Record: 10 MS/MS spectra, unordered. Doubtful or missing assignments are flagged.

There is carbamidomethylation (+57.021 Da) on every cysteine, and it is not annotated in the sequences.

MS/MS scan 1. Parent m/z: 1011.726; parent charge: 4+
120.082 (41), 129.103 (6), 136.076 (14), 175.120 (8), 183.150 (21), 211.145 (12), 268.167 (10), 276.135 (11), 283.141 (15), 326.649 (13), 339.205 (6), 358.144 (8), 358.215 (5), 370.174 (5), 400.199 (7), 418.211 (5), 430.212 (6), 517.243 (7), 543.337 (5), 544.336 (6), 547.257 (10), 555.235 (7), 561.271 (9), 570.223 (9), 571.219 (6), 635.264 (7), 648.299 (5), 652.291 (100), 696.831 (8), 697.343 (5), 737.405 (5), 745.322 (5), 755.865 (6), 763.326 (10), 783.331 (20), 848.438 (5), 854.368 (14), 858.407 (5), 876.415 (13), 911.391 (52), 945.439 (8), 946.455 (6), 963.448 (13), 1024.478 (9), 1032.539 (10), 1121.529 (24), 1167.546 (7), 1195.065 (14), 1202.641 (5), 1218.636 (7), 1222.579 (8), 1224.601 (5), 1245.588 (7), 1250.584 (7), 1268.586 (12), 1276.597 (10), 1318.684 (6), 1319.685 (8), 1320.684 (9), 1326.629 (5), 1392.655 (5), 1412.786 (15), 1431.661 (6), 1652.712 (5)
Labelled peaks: y1 +R at 175.120 | y4 +GCY at 555.235 | y5 +P at 652.291 | y5 2+ at 326.649 | y6 +M at 783.331 | y7 +A at 854.368 | y8 +G at 911.391 | y9 +I at 1024.478 | y10 +P at 1121.529 | y10 2+ at 561.271 | y11 +T at 1222.579 | y15 at 1652.712 | y21 2+ at 1195.065 | y22 2+ +Y at 1276.597 | b4 at 418.211 | b5 +E at 547.257 | b6 +T at 648.299 | b7 +D at 763.326 | b8 +I at 876.415 | b9 +S at 963.448 | b12 +PAN at 1245.588 | b13 +F at 1392.655 | b22 2+ at 1224.601 | y5-NH3 at 635.264 | b4-H2O at 400.199 | b7-H2O at 745.322 | b8-H2O at 858.407 | b9-H2O at 945.439 | int. PL-CO at 183.150 | int. PL at 211.145 | int. PIG at 268.167 | int. FQ at 276.135 | int. PAN at 283.141 | int. PIGA at 339.205 | int. PLF at 358.215 | int. SPAN at 370.174 | int. PANF at 430.212 | int. PLFIHE at 737.405 | immonium F at 120.082 | immonium Y at 136.076
ID: AAFQETDISPANFVYPLFIHEGEEDTPIGAMPGCYR as its M+1 isotope, 0.99
Molecular formula: C182H264N44O57S2; Cleavages seen: 21 of 35; Organism: Arabidopsis thaliana

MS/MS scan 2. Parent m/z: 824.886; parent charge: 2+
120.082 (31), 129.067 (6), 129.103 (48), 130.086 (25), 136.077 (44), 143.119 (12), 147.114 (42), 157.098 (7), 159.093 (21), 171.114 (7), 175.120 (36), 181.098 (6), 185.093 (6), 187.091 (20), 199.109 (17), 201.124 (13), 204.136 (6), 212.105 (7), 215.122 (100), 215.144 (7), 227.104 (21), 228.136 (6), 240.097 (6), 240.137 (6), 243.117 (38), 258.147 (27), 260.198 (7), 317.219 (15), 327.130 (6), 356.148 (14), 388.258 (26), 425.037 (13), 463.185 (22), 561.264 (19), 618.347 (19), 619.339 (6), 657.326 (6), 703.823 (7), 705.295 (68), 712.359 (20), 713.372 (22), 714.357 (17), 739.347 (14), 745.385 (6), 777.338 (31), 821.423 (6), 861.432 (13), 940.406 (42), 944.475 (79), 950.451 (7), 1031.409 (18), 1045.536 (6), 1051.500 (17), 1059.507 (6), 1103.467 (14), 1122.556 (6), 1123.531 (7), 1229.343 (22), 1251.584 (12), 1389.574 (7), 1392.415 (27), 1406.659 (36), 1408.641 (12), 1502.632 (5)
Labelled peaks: -
ID: no confident match

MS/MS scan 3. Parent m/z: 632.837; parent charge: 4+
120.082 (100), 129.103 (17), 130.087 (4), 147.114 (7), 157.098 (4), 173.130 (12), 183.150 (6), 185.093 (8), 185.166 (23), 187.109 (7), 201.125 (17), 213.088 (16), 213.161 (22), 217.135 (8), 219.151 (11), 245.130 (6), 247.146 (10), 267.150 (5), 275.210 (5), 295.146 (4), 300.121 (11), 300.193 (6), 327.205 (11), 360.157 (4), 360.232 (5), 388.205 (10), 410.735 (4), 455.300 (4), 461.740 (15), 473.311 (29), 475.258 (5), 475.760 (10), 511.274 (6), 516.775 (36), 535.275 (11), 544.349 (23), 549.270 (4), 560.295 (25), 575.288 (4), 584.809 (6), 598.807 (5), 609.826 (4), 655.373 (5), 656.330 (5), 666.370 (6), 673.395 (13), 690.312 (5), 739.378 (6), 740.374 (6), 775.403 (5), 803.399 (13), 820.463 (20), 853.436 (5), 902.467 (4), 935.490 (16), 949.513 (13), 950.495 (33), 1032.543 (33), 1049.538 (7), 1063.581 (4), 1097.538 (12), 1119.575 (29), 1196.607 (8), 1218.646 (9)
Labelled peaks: y1 +K at 147.114 | y2 +K at 275.210 | y4 +PT at 473.311 | y5 +A at 544.349 | y6 +E at 673.395 | y7 +F at 820.463 | y7 2+ at 410.735 | y8 +D at 935.490 | y9 +P at 1032.543 | y9 2+ at 516.775 | y10 +S at 1119.575 | y10 2+ at 560.295 | y11 +V at 1218.646 | y11 2+ at 609.826 | y12 2+ +L at 666.370 | b2 +FP at 245.130 | b5 +SDK at 575.288 | b6 +D at 690.312 | b7 +L at 803.399 | b9 +FF at 1097.538 | b9 2+ at 549.270 | b10 +V at 1196.607 | b10 2+ at 598.807 | y1-H2O at 129.103 | y1-NH3 at 130.087 | y4-H2O at 455.300 | a2 at 217.135 | a7 at 775.403 | int. PS-CO at 157.098 | int. PS at 185.093 | int. VL-CO at 185.166 | int. VS at 187.109 | int. PD at 213.088 | int. VL at 213.161 | int. FV-CO at 219.151 | int. FV at 247.146 | int. FF-CO at 267.150 | int. FF at 295.146 | int. PSD at 300.121 | int. LVS at 300.193 | int. PTK at 327.205 | int. PDF at 360.157 | int. FVL at 360.232 | int. PSDKDL at 656.330 | immonium F at 120.082
ID: FPSDKDLFFVLVSPDFEAPTKK as its M+1 isotope, 0.99
Molecular formula: C121H179N25O34; Cleavages seen: 16 of 21

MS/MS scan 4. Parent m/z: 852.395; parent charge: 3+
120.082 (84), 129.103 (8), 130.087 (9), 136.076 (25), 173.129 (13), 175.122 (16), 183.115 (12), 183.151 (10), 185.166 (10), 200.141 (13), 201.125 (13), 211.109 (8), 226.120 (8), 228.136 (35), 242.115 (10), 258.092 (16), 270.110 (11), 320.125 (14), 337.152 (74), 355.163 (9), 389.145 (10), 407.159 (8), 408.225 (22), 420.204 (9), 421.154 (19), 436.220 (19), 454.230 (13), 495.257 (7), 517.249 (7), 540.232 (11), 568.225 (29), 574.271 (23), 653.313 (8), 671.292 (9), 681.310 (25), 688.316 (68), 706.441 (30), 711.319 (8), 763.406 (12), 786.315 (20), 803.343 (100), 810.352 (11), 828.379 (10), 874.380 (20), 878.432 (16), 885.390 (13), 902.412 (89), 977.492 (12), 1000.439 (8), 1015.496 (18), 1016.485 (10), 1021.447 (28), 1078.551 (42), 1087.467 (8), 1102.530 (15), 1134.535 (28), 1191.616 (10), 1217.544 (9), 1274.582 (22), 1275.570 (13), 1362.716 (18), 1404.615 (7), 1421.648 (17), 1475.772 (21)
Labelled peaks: y1 +R at 175.122 | y4 +NNN at 517.249 | y5 +G at 574.271 | y6 +N at 688.316 | y7 +D at 803.343 | y8 +V at 902.412 | y9 +L at 1015.496 | y10 +S at 1102.530 | y12 +GD at 1274.582 | y13 +F at 1421.648 | b3 +EPQ at 355.163 | b4 +V at 454.230 | b6 +PC at 711.319 | b7 +Y at 874.380 | b8 +F at 1021.447 | b9 +I at 1134.535 | y6-NH3 at 671.292 | y7-NH3 at 786.315 | y8-NH3 at 885.390 | y13-NH3 at 1404.615 | b3-H2O at 337.152 | b4-H2O at 436.220 | int. SL-CO at 173.129 | int. SL-H2O at 183.115 | int. QV-CO at 200.141 | int. SL at 201.125 | int. PQ at 226.120 | int. QV at 228.136 | int. PC at 258.092 | int. FGD at 320.125 | int. FGDS at 407.159 | int. PCY at 421.154 | int. PCYF at 568.225 | int. PCYFI at 681.310 | int. PCYFIF at 828.379 | immonium F at 120.082 | immonium Y at 136.076
ID: EPQVPCYFIFGDSLVDNGNNNR, 0.99
Molecular formula: C111H163N31O37S; Cleavages seen: 15 of 21

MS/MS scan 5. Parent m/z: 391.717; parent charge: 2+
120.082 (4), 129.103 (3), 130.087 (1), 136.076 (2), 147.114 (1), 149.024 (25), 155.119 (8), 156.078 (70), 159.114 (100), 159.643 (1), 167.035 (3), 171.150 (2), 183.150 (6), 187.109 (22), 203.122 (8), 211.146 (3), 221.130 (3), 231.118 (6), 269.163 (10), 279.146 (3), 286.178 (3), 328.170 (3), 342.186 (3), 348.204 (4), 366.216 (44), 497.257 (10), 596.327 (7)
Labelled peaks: y1 +H at 156.078 | y2 +L at 269.163 | y3 +P at 366.216 | y4 +M at 497.257 | y5 +V at 596.327 | y6 2+ +V at 348.204 | b2 +SV at 187.109 | b3 +V at 286.178 | a2 at 159.114 | int. PL-CO at 183.150 | int. VM-CO at 203.122 | int. PL at 211.146 | int. VM at 231.118 | int. VMP at 328.170 | int. MPL at 342.186
ID: SVVMPLH, 0.99
Molecular formula: C35H59N9O9S; Cleavages seen: 6 of 6

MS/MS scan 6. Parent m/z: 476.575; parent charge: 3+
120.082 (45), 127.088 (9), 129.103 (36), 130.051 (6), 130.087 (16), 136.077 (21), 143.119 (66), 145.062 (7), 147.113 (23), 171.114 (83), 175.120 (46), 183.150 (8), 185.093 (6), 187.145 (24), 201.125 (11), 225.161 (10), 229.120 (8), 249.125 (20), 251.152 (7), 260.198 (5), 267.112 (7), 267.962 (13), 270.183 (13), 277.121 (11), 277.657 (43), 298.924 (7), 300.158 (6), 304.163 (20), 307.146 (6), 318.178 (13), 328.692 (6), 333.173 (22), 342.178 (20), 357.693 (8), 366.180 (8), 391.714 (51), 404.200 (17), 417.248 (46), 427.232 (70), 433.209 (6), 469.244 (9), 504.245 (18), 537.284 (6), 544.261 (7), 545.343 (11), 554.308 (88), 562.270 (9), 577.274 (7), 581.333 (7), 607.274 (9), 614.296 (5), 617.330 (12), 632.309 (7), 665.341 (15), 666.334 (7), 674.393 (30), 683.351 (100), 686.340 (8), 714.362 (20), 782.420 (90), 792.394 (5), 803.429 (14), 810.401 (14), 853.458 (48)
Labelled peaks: y1 +K at 147.113 | y4 +GGG at 318.178 | y5 +N(+0.98) at 433.209 | y6 +A at 504.245 | y7 +L at 617.330 | y8 2+ +P at 357.693 | b6 at 577.274 | y1-H2O at 129.103 | y1-NH3 at 130.087 | a2 at 127.088 | parent 2+ at 714.362
ID: GPDHGIHPLAN(+0.98)GGGK, 0.90
Molecular formula: C61H94N20O20; Cleavages seen: 7 of 14; Organism: Arabidopsis thaliana

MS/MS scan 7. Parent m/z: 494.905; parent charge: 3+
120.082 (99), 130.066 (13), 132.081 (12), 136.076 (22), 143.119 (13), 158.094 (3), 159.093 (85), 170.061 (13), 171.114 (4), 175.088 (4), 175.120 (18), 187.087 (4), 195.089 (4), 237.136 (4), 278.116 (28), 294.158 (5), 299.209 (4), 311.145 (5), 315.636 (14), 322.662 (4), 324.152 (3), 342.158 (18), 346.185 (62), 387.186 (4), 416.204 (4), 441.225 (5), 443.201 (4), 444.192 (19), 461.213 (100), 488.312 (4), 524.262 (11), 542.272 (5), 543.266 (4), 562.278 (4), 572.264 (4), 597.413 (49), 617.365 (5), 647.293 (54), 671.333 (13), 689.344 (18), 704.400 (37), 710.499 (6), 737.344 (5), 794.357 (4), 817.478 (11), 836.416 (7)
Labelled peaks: y1 +R at 175.120 | y3 +GN at 346.185 | y4 +N(+0.98) at 461.213 | y5 +W at 647.293 | y5 2+ at 324.152 | y6 +F at 794.357 | b3 +FGH at 342.158 | b4 +V at 441.225 | b5 +T at 542.272 | b6 +F at 689.344 | b7 +F at 836.416 | y1-NH3 at 158.094 | y4-H2O at 443.201 | y5-NH3 2+ at 315.636 | y9-H2O 2+ at 562.278 | b2-H2O at 187.087 | b5-H2O at 524.262 | b6-H2O at 671.333 | int. GH at 195.089 | int. HV at 237.136 | int. GHV at 294.158 | immonium F at 120.082 | immonium W at 159.093
ID: FGHVTFFWN(+0.98)GNR, 0.99
Molecular formula: C71H91N19O17; Cleavages seen: 8 of 11

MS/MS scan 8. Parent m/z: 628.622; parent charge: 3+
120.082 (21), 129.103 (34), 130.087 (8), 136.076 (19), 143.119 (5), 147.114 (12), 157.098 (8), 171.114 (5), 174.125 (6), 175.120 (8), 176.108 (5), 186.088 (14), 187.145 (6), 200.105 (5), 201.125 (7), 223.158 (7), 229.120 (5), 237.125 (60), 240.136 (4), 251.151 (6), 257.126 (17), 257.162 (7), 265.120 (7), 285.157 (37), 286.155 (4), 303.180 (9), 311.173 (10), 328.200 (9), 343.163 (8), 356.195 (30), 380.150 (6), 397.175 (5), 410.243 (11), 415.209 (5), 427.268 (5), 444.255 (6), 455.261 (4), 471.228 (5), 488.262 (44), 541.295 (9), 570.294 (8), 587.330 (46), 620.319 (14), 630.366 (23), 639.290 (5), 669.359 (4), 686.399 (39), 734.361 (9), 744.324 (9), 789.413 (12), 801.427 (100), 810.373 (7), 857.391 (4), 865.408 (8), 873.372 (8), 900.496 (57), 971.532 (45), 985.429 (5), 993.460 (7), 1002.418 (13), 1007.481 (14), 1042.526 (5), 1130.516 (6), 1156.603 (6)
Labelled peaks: y1 +K at 147.114 | y7 at 744.324 | y8 +E at 873.372 | y9 +E at 1002.418 | y10 +K at 1130.516 | y11 2+ +F at 639.290 | y14 2+ +DLN at 810.373 | b2 +TY at 265.120 | b3 +D at 380.150 | y1-H2O at 129.103 | y1-NH3 at 130.087 | y2-H2O at 257.162 | b7-NH3 at 865.408 | b8-H2O at 993.460 | a2 at 237.125 | int. DLN at 343.163 | immonium F at 120.082 | immonium Y at 136.076
ID: TYDLNFKEEN(-17.03)NNGSQK, 0.20 or TYDLNFKEENN(-17.03)NGSQK, 0.20 or TYDLNFKEENNN(-17.03)GSQK, 0.20 or TYDLNFKEENNNGSQ(-17.03)K, 0.10
Positional isomers that this scan does not fully resolve.

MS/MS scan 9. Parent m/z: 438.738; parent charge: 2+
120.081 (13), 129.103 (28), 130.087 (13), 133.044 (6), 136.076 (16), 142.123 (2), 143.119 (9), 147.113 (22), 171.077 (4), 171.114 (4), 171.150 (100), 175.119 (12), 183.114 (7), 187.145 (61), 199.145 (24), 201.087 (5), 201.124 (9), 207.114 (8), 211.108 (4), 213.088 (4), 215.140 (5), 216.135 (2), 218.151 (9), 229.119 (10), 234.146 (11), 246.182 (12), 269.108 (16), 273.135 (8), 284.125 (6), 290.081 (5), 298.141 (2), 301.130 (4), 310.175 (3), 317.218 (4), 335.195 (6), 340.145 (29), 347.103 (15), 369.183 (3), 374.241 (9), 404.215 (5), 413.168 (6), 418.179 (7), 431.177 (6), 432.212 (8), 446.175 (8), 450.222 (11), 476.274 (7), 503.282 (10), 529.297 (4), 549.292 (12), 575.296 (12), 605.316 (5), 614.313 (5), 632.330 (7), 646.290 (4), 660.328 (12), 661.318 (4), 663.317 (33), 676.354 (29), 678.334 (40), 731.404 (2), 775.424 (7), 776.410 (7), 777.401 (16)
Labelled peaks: y1 +K at 147.113 | y2 +S at 234.146 | y3 +T at 335.195 | y4 +S(+27.99) at 450.222 | y5 +V at 549.292 | y6 +E at 678.334 | y7 +V at 777.401 | b2 +VV at 199.145 | y1-H2O at 129.103 | y1-NH3 at 130.087 | y2-H2O at 216.135 | y4-H2O at 432.212 | y6-H2O at 660.328 | b3-H2O at 310.175 | a2 at 171.150
ID: VVEVS(+27.99)TSK, 0.90
Molecular formula: C37H65N9O15; Cleavages seen: 7 of 7

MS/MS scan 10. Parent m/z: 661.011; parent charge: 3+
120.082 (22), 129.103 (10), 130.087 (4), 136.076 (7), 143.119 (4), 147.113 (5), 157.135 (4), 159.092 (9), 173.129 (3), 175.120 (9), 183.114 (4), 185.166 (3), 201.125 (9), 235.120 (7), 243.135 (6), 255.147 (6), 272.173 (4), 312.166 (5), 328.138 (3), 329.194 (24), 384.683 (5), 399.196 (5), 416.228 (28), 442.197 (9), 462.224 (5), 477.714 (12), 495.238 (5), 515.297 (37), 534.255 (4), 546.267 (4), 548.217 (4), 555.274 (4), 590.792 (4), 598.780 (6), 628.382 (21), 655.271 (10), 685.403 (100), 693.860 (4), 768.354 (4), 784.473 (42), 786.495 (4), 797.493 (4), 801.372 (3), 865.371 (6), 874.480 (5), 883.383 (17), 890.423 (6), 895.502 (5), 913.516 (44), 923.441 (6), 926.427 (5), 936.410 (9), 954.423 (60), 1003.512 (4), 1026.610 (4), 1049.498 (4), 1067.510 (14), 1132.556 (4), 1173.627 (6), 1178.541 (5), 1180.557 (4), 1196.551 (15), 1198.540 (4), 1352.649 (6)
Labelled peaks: y1 +R at 175.120 | y2 +P at 272.173 | y3 +G at 329.194 | y4 +S at 416.228 | y5 +V at 515.297 | y6 +I at 628.382 | y7 +G at 685.403 | y8 +V at 784.473 | y9 +E at 913.516 | y10 +I at 1026.610 | b2 +HP at 235.120 | b4 +LM(+15.99) at 495.238 | b5 +C at 655.271 | b5 2+ at 328.138 | b6 +L at 768.354 | b6 2+ at 384.683 | b7 +D at 883.383 | b7 2+ at 442.197 | b8 +A at 954.423 | b8 2+ at 477.714 | b9 +I at 1067.510 | b9 2+ at 534.255 | b10 +E at 1196.551 | b10 2+ at 598.780 | b12 +VG at 1352.649 | y2-NH3 at 255.147 | y3-NH3 at 312.166 | y4-NH3 at 399.196 | y9-H2O at 895.502 | b7-H2O at 865.371 | b8-CH4SO at 890.423 | b8-H2O at 936.410 | b9-CH4SO at 1003.512 | b9-H2O at 1049.498 | b10-CH4SO at 1132.556 | b10-H2O at 1178.541 | a8 at 926.427 | int. IE at 243.135
ID: HPLM(+15.99)CLDAIEVGIVSGPR as its M+1 isotope, 0.99
Molecular formula: C85H142N24O26S2; Cleavages seen: 15 of 17

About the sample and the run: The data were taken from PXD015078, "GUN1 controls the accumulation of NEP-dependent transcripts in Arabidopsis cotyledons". Taxon: Arabidopsis thaliana. Proteolysis was carried out with trypsin. Instrument used: Q Exactive.